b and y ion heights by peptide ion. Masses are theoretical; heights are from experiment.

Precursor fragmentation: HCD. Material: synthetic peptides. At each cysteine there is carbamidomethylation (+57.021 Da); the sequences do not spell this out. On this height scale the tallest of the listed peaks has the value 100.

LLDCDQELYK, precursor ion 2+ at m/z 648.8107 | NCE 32
```text
147.113 Th / 18 y1
227.175 Th / 42 b2
310.176 Th / 26 y2
342.202 Th / 13 b3
423.260 Th / 18 y3
478.213 Th / 8 y7++
535.727 Th / 3 y8++
552.303 Th / 10 y4
592.269 Th / 5 y9++
617.260 Th / 1 b5
680.361 Th / 13 y5
795.388 Th / 17 y6
874.361 Th / 3 b7
955.419 Th / 25 y7
1070.446 Th / 100 y8
1183.530 Th / 16 y9
```

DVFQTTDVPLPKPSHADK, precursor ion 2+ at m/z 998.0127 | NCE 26
```text
490.230 Th / 8 b4
591.277 Th / 8 b5
654.321 Th / 25 y6
807.352 Th / 25 b7
817.431 Th / 8 y15++
879.468 Th / 33 y8
890.965 Th / 25 y16++
906.420 Th / 17 b8
924.960 Th / 17 b17++
1089.605 Th / 100 y10
1188.674 Th / 25 y11
1303.700 Th / 8 y12
1404.748 Th / 8 y13
```

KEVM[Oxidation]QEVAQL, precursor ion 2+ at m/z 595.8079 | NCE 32
```text
132.102 Th / 24 y1
258.145 Th / 5 b2
260.160 Th / 25 y2
316.657 Th / 7 b5++
331.198 Th / 8 y3
357.213 Th / 15 b3
381.179 Th / 48 b6++
430.713 Th / 10 b7++
466.231 Th / 5 b8++
530.261 Th / 3 b9++
632.307 Th / 27 b5
761.350 Th / 100 b6
860.418 Th / 94 b7
931.455 Th / 63 b8
1059.514 Th / 16 b9
```

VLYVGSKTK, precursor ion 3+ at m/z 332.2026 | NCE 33
```text
147.113 Th / 9 y1
213.160 Th / 8 b2
248.160 Th / 32 y2
310.192 Th / 2 y6++
376.255 Th / 14 y3
463.287 Th / 14 y4
520.309 Th / 100 y5
619.377 Th / 68 y6
782.441 Th / 15 y7
```

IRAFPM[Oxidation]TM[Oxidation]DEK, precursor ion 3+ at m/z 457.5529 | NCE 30
```text
147.113 Th / 13 y1
244.653 Th / 3 b4++
270.192 Th / 4 b2
276.155 Th / 26 y2
293.179 Th / 16 b5++
320.136 Th / 1 y5++
341.230 Th / 9 b3
366.697 Th / 3 b6++
391.182 Th / 9 y3
442.180 Th / 9 y7++
488.298 Th / 100 b4
538.218 Th / 16 y4
585.351 Th / 2 b5
639.265 Th / 22 y5
732.386 Th / 4 b6
786.301 Th / 5 y6
883.354 Th / 2 y7
```

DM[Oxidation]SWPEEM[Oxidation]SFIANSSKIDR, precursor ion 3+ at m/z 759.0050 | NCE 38
```text
175.119 Th / 67 y1
263.070 Th / 97 b2
290.146 Th / 10 y2
350.102 Th / 51 b3
403.230 Th / 12 y3
445.738 Th / 3 y8++
531.325 Th / 4 y4
618.357 Th / 12 y5
619.330 Th / 3 y11++
705.389 Th / 21 y6
757.369 Th / 4 y13++
819.432 Th / 37 y7
870.417 Th / 14 y15++
890.469 Th / 100 y8
1003.553 Th / 48 y9
1150.621 Th / 18 y10
1237.654 Th / 23 y11
```

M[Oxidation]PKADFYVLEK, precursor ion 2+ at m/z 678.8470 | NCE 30
```text
147.113 Th / 50 y1
245.095 Th / 11 b2
276.155 Th / 50 y2
373.190 Th / 11 b3
389.239 Th / 55 y3
435.197 Th / 13 b7++
444.228 Th / 11 b4
484.731 Th / 18 b8++
488.308 Th / 11 y4
556.803 Th / 74 y9++
559.254 Th / 5 b5
605.329 Th / 32 y10++
651.371 Th / 5 y5
706.323 Th / 8 b6
798.440 Th / 21 y6
869.386 Th / 45 b7
913.467 Th / 29 y7
968.455 Th / 53 b8
984.504 Th / 100 y8
1081.539 Th / 24 b9
1112.599 Th / 32 y9
1209.651 Th / 5 y10
1210.581 Th / 13 b10
```

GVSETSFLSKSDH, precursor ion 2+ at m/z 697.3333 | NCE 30
```text
156.077 Th / 46 y1
157.097 Th / 36 b2
244.129 Th / 31 b3
358.136 Th / 22 y3
486.231 Th / 27 y4
511.251 Th / 32 y9++
573.263 Th / 44 y5
575.772 Th / 13 y10++
619.288 Th / 100 y11++
619.799 Th / 51 b12++
686.347 Th / 35 y6
833.415 Th / 39 y7
920.447 Th / 62 y8
1021.495 Th / 63 y9
1237.570 Th / 26 y11
1238.590 Th / 35 b12
```

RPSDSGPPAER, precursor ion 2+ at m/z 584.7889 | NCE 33
```text
175.119 Th / 83 y1
254.161 Th / 7 b2
349.167 Th / 19 b7++
397.693 Th / 11 b8++
433.212 Th / 5 b9++
456.220 Th / 92 b4
497.733 Th / 6 b10++
506.738 Th / 12 y10++
543.252 Th / 5 b5
569.304 Th / 8 y5
600.274 Th / 35 b6
626.326 Th / 6 y6
697.326 Th / 6 b7
713.358 Th / 100 y7
828.385 Th / 6 y8
865.416 Th / 17 b9
915.417 Th / 9 y9
994.459 Th / 52 b10
1012.469 Th / 56 y10
```

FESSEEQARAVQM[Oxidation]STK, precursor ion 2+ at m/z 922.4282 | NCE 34
```text
147.113 Th / 50 y1
248.160 Th / 72 y2
277.118 Th / 100 b2
335.193 Th / 61 y3
364.150 Th / 33 b3
482.228 Th / 22 y4
610.286 Th / 17 y5
681.818 Th / 17 b12++
697.341 Th / 17 y12++
740.857 Th / 17 y13++
780.392 Th / 11 y7
784.373 Th / 56 y14++
848.894 Th / 22 y15++
1007.530 Th / 28 y9
1064.464 Th / 33 b9
1234.570 Th / 83 b11
1264.631 Th / 22 y11
1362.628 Th / 83 b12
1509.664 Th / 17 b13
1567.738 Th / 17 y14
```